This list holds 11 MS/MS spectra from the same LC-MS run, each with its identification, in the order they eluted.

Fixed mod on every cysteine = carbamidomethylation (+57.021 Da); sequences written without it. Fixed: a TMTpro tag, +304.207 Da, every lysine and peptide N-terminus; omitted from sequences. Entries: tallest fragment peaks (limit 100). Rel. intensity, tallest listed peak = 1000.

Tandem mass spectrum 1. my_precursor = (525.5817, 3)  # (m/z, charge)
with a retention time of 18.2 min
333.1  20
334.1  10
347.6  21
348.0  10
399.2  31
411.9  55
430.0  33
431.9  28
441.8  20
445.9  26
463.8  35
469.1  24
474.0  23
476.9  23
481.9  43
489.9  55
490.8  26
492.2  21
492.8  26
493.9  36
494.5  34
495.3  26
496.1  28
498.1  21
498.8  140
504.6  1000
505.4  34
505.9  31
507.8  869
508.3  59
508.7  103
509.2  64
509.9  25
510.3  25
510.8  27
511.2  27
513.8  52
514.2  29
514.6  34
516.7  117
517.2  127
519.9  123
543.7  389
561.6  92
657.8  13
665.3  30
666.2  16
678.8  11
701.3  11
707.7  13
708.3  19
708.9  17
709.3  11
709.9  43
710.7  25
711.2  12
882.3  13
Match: AGNM(+15.99)SEHEHSR
Certainty: 90%
Molecular formula: C56[13C]7H100N20[15N]2O23S
Precursor mass error: +0.3 ppm
Explained intensity: 5%
Residues the ladder does not order: A1-E6, H7-E8, H9-R11
Fragment assignments: 399.2 = y3, 519.9 = precursor-H2O+++, 665.3 = y5, 666.2 = y5 M+1

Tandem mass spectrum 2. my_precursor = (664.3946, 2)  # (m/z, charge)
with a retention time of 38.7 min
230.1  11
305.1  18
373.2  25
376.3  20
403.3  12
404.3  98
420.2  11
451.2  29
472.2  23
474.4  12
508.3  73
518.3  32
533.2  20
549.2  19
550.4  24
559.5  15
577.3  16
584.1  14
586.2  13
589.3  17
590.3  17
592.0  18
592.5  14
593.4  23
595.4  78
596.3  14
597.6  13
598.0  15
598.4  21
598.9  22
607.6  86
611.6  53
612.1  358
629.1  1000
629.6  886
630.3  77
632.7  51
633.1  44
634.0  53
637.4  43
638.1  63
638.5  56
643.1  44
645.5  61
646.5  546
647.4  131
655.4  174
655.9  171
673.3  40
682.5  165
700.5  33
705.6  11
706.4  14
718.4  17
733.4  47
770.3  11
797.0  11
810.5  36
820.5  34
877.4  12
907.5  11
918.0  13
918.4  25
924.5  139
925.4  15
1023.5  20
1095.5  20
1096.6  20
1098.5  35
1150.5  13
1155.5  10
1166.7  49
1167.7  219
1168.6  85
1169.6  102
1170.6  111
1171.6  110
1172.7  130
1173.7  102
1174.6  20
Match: VNSQSGK
Certainty: 90%
Molecular formula: C44[13C]14H100N12[15N]4O18
Precursor mass error: -0.5 ppm
Explained intensity: 12%
Residues the ladder does not order: S3-Q4
Fragment assignments: 376.3 = a1, 404.3 = b1, 451.2 = y1, 508.3 = y2, 518.3 = b2, 595.4 = y3, 596.3 = y3 M+1, 655.4 = precursor-H2O++, 733.4 = b4, 810.5 = y5, 820.5 = b5, 924.5 = y6, 925.4 = y6 M+1

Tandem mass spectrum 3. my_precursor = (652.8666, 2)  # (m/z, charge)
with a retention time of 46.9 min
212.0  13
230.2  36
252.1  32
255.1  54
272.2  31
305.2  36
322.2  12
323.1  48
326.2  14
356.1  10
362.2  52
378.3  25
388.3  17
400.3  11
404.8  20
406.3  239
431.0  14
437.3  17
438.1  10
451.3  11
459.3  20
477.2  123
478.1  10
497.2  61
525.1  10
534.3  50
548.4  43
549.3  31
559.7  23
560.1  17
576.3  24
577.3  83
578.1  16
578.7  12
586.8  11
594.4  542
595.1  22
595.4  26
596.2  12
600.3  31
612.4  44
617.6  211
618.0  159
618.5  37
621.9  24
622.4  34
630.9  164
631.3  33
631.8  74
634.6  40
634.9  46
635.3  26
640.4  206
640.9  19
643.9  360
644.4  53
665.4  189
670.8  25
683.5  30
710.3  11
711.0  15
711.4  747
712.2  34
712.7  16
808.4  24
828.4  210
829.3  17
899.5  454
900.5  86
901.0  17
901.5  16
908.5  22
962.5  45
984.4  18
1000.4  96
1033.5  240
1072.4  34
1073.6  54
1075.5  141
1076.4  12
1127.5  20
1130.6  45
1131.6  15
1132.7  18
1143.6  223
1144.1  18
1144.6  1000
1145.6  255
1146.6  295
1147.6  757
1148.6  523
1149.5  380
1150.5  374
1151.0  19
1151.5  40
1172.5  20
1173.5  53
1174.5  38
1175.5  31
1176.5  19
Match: TAYAPPGAPR
Certainty: 99%
Molecular formula: C53[13C]7H94N14[15N]2O16
Precursor mass error: -1.7 ppm
Explained intensity: 39%
Residues the ladder does not order: P6-G7
Fragment assignments: 255.1 = y2-NH3, 272.2 = y2, 378.3 = a1, 406.3 = b1, 477.2 = b2, 478.1 = b2 M+1, 497.2 = y5, 576.3 = y6-H2O, 577.3 = y6-NH3, 578.1 = y6-NH3 M+1, 594.4 = y6, 612.4 = a3, 622.4 = b3-H2O, 640.4 = b3, 643.9 = precursor-H2O++, 665.4 = y7, 683.5 = a4, 711.4 = b4, 808.4 = b5, 828.4 = y8, 829.3 = y8 M+1, 899.5 = y9, 900.5 = y9 M+1, 962.5 = b7, 1033.5 = b8, 1130.6 = b9, 1131.6 = b9 M+1

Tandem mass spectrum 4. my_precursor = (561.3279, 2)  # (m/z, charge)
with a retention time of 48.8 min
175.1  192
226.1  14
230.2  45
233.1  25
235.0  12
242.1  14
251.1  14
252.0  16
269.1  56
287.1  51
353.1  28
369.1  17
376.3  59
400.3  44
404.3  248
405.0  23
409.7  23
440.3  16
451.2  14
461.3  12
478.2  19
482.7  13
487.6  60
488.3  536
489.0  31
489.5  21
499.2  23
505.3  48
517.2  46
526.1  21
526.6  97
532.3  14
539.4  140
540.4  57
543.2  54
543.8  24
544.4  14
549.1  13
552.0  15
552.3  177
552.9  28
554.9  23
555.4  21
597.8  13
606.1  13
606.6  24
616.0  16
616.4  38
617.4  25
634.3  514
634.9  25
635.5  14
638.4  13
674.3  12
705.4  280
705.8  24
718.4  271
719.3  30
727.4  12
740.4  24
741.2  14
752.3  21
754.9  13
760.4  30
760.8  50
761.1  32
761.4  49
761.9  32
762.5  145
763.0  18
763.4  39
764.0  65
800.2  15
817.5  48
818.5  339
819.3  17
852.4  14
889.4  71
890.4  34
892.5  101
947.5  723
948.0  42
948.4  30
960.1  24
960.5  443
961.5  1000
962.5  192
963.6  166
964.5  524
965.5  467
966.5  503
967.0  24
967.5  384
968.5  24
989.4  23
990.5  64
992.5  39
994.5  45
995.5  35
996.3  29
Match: VTEAIER
Certainty: 99%
Molecular formula: C42[13C]7H85N11[15N]2O16
Precursor mass error: -0.0 ppm
Explained intensity: 37%
Residues the ladder does not order: none
Fragment assignments: 175.1 = y1, 287.1 = y2-NH3, 376.3 = a1, 400.3 = y3-NH3, 404.3 = b1, 488.3 = y4, 505.3 = b2, 552.3 = precursor-H2O++, 616.4 = b3-H2O, 634.3 = b3, 705.4 = b4, 718.4 = y6, 719.3 = y6 M+1, 818.5 = b5, 947.5 = b6

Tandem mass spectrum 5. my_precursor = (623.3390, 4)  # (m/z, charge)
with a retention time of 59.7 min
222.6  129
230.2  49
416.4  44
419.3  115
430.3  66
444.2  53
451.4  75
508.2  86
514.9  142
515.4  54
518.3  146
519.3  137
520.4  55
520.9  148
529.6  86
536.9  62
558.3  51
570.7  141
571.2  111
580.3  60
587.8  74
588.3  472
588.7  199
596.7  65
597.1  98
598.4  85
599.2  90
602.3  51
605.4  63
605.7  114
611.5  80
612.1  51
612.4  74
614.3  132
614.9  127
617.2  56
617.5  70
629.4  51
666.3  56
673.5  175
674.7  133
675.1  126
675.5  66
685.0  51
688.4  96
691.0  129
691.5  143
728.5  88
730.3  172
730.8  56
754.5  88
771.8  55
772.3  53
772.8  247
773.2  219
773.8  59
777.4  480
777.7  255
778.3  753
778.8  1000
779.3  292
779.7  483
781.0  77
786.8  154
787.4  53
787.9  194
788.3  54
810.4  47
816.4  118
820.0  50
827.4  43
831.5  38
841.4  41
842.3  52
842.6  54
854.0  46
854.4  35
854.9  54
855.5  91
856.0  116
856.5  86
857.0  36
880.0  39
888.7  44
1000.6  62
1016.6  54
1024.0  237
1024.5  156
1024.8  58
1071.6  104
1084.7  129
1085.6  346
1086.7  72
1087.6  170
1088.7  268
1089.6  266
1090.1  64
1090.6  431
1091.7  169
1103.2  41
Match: DKYGSWNTASGVGDLRR
Certainty: 90%
Molecular formula: C96[13C]14H174N28[15N]4O33
Precursor mass error: -0.1 ppm
Explained intensity: 9%
Residues the ladder does not order: D1-K2, Y3-W6, N7-T8, S10-G11, V12-D14, L15-R17
Fragment assignments: 222.6 = y3++, 430.3 = y8++, 444.2 = y3, 598.4 = y5-H2O, 673.5 = b6++, 754.5 = y7-H2O, 781.0 = b8++, 816.4 = b9++, 820.0 = y15++, 888.7 = b11++, 1024.0 = b14++, 1071.6 = b15-H2O++

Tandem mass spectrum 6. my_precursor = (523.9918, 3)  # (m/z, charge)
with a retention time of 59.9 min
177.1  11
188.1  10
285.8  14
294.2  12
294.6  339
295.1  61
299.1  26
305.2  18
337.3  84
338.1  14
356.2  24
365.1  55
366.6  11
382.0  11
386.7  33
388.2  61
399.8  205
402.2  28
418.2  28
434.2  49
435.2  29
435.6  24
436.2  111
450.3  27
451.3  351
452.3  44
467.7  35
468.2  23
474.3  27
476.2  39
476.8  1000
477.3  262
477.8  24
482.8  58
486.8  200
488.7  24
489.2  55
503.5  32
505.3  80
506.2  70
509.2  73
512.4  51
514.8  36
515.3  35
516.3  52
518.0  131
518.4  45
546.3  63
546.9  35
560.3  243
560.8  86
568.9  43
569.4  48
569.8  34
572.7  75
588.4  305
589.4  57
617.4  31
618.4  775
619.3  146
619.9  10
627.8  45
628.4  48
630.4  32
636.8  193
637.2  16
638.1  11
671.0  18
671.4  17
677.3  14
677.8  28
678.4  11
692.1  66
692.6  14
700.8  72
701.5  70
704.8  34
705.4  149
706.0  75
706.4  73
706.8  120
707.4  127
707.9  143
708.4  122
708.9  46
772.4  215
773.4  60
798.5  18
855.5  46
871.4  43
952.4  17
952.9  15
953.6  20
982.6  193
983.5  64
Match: EAIPGPLHK
Certainty: 99%
Molecular formula: C60[13C]14H122N14[15N]4O18
Precursor mass error: +0.0 ppm
Explained intensity: 54%
Residues the ladder does not order: none
Fragment assignments: 294.6 = y2++, 386.7 = b5++, 399.8 = y4++, 451.3 = y1, 452.3 = y1 M+1, 476.8 = y6++, 505.3 = b2, 518.0 = precursor-H2O+++, 560.3 = b8++, 568.9 = y8++, 588.4 = y2, 589.4 = y2 M+1, 618.4 = b3, 619.3 = b3 M+1, 701.5 = y3, 772.4 = b5, 773.4 = b5 M+1, 798.5 = y4, 855.5 = y5, 982.6 = b7, 983.5 = b7 M+1

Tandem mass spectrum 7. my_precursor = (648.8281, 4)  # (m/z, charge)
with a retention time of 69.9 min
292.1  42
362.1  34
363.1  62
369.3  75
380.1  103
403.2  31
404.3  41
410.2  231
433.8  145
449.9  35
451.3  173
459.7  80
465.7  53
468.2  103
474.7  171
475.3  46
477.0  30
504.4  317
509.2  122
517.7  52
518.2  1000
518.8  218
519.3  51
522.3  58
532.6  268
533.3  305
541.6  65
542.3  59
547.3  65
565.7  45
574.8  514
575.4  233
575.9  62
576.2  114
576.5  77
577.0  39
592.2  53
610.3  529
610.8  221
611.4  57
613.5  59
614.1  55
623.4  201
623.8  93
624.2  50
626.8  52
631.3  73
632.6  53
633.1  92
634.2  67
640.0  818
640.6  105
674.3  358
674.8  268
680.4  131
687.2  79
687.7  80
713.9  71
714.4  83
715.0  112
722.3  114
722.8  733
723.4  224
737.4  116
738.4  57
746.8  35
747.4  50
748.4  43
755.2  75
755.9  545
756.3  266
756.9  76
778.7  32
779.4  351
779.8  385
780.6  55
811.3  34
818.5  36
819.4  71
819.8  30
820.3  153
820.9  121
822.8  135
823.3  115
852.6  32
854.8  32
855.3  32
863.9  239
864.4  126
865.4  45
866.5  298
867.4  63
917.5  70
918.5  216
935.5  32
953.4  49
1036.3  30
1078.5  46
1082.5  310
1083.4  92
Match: VEFGESEYQAISEHCAK
Certainty: 99%
Molecular formula: C101[13C]14H176N24[15N]4O37S
Precursor mass error: +0.4 ppm
Explained intensity: 51%
Residues the ladder does not order: H14-C15
Fragment assignments: 404.3 = b1, 410.2 = y4++, 451.3 = y1, 474.7 = y5++, 504.4 = y2-H2O or y10+++, 518.2 = y6++, 522.3 = y2, 533.3 = b2, 574.8 = y7++, 610.3 = y8++, 623.4 = b8++, 674.3 = y9++, 680.4 = b3, 687.7 = b9++ or y15+++, 722.8 = b10++, 737.4 = b4, 738.4 = b4 M+1, 755.9 = y10++, 779.8 = b11++, 819.4 = y4, 820.3 = y11++, 822.8 = b12++, 863.9 = y12++, 866.5 = b5, 867.4 = b5 M+1, 935.5 = b6-H2O, 953.4 = b6, 1082.5 = b7, 1083.4 = b7 M+1

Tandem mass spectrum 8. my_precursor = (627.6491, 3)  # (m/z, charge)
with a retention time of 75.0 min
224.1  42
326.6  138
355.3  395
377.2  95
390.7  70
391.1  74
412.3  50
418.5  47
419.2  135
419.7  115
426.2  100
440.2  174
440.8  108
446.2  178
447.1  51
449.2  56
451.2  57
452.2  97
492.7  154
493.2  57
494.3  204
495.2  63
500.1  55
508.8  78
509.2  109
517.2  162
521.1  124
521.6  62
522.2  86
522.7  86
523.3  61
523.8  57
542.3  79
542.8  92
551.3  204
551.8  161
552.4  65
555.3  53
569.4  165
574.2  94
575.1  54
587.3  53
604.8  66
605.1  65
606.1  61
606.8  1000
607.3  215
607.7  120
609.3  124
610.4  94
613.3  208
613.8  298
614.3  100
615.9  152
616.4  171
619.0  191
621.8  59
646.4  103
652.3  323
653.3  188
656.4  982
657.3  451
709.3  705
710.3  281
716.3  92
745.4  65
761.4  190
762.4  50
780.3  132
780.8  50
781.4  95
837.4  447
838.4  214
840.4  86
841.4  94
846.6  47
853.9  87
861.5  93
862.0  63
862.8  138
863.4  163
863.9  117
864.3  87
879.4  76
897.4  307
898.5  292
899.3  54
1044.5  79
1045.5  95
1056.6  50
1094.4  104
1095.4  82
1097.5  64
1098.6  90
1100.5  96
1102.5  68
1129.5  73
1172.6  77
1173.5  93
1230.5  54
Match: FGFPSGFGAGPENHR
Certainty: 99%
Molecular formula: C80[13C]7H122N22[15N]2O23
Precursor mass error: -1.9 ppm
Explained intensity: 50%
Residues the ladder does not order: P4-S5, N13-H14
Fragment assignments: 355.3 = y6++, 377.2 = y11+++ or b4++, 390.7 = y7++, 419.2 = y8++, 426.2 = y3, 452.2 = b1, 492.7 = y9++, 509.2 = b2, 521.1 = y10++, 522.7 = b7++, 542.3 = b8-H2O++, 551.3 = b8++, 555.3 = y4, 606.8 = b10-H2O++, 613.8 = y12++, 652.3 = y5, 656.4 = b3, 657.3 = b3 M+1, 709.3 = y6, 710.3 = y6 M+1, 780.3 = y7, 837.4 = y8, 838.4 = y8 M+1, 840.4 = b5, 853.9 = b14++, 879.4 = b6-H2O, 897.4 = b6, 1044.5 = b7, 1172.6 = b9

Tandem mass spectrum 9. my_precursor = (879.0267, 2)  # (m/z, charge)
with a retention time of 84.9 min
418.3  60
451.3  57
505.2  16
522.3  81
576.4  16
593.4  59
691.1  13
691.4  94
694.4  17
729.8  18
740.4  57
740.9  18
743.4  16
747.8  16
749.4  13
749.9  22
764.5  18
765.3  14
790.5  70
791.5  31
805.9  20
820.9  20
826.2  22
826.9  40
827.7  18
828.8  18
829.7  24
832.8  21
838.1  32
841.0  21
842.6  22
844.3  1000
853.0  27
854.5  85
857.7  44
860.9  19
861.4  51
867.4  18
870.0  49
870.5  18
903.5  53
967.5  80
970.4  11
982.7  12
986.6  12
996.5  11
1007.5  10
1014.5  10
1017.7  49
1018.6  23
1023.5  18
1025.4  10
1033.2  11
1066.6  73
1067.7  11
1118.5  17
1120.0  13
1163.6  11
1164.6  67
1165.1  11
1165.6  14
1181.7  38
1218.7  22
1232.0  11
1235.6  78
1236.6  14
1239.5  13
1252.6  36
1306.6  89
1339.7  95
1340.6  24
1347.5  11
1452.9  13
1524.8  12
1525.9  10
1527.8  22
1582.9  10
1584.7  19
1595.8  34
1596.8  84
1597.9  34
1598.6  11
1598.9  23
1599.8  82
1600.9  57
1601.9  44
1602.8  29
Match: LSADVINFAAK
Certainty: 99%
Molecular formula: C68[13C]14H135N15[15N]4O22
Precursor mass error: +0.5 ppm
Explained intensity: 33%
Residues the ladder does not order: none
Fragment assignments: 418.3 = b1, 451.3 = y1, 522.3 = y2, 593.4 = y3, 691.4 = b4, 740.4 = y4, 790.5 = b5, 791.5 = b5 M+1, 854.5 = y5, 870.0 = precursor-H2O++, 903.5 = b6, 967.5 = y6, 1017.7 = b7, 1018.6 = b7 M+1, 1066.6 = y7, 1067.7 = y7 M+1, 1181.7 = y8, 1218.7 = b9-NH3, 1252.6 = y9, 1306.6 = b10, 1339.7 = y10, 1340.6 = y10 M+1

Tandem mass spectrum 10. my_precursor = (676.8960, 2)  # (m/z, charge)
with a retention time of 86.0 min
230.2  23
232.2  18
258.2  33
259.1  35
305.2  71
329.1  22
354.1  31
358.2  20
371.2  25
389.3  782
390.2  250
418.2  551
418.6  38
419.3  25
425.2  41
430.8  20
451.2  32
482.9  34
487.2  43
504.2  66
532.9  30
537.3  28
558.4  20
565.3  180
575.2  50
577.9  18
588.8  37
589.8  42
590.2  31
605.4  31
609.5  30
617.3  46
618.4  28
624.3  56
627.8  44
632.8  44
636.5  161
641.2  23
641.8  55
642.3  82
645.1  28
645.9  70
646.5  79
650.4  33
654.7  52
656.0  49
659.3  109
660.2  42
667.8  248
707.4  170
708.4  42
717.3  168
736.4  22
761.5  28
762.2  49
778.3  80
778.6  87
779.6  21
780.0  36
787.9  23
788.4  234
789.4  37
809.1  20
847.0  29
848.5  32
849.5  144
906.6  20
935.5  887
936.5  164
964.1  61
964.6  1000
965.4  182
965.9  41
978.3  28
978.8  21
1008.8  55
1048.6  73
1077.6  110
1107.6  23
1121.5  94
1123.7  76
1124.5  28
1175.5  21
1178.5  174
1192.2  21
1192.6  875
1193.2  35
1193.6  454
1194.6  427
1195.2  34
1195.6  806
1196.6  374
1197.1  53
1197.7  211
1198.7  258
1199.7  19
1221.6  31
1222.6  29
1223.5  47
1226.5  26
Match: LFAAAADLTR
Certainty: 99%
Molecular formula: C55[13C]7H102N14[15N]2O17
Precursor mass error: -0.7 ppm
Explained intensity: 46%
Residues the ladder does not order: none
Fragment assignments: 259.1 = y2-NH3, 371.2 = y3-H2O, 389.3 = y3, 418.2 = b1, 487.2 = y4-NH3, 504.2 = y4, 537.3 = a2, 565.3 = b2, 575.2 = y5, 636.5 = b3, 667.8 = precursor-H2O++, 707.4 = b4, 708.4 = b4 M+1, 717.3 = y7, 788.4 = y8, 789.4 = y8 M+1, 849.5 = b6, 935.5 = y9, 936.5 = y9 M+1, 964.6 = b7, 965.4 = b7 M+1, 1077.6 = b8, 1178.5 = b9

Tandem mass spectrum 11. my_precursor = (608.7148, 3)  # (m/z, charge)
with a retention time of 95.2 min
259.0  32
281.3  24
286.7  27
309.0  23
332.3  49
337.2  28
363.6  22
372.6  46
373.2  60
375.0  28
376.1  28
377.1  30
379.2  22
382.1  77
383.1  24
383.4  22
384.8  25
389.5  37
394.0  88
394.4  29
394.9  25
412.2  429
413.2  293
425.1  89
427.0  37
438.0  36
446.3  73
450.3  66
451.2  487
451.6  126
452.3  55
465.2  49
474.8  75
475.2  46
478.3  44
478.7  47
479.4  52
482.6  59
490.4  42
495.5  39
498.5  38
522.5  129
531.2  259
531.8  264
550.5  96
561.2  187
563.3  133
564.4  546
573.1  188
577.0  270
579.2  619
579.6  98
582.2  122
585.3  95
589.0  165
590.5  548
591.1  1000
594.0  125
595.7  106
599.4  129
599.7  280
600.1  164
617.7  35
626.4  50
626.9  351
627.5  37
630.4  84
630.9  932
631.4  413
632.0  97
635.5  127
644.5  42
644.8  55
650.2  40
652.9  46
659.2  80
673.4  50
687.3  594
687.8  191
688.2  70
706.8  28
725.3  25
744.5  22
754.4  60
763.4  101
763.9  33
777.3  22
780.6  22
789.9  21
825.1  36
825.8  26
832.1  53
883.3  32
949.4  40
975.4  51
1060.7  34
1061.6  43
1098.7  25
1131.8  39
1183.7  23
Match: LAAALM(+15.99)GIQAIK
Certainty: 90%
Molecular formula: C70[13C]14H148N16[15N]4O21S
Precursor mass error: +1.4 ppm
Explained intensity: 27%
Residues the ladder does not order: L1-L5, M6-I8
Fragment assignments: 451.2 = y1, 522.5 = b8-H2O++, 531.2 = b8++, 564.4 = y2, 595.7 = b9++, 630.9 = b10++, 635.5 = y3, 687.3 = b11++, 744.5 = b5, 763.4 = y4, 1061.6 = b8

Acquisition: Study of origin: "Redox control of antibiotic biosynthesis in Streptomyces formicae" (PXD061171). The biological material was derived from Streptomyces formicae. Experimental condition: material: whole-cell biomass; medium: SFM agar; time: 5 days growth. Digest: trypsin. MS2 spectra: CID, acquired on Orbitrap Eclipse. MS2 resolution: low (0.5 m/z tolerance).